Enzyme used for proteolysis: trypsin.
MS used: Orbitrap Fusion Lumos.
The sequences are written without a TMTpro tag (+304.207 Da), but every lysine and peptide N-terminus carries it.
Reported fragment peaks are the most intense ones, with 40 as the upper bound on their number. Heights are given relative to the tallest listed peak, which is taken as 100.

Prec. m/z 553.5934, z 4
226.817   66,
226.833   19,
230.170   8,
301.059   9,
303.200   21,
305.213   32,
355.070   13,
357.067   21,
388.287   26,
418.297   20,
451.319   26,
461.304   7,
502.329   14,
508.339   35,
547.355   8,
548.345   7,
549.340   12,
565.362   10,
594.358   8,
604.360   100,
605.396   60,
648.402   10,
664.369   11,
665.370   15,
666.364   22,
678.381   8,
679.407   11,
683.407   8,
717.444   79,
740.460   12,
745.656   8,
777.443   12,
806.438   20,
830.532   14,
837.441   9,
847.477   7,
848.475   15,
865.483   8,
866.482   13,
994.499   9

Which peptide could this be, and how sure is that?
LADILESKQPGK, probability 0.99

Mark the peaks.
y3^2	303.200
tag ion	305.213
b1	418.297
y1	451.319
y2	508.339
prec-NH3^4	549.340
b3	604.360
y3	605.396
SKQ internal	648.402
b4	717.444
ESKQ internal	777.443
b5	830.532

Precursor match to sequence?
The computed m/z is 553.5937; the error is therefore -0.5 ppm.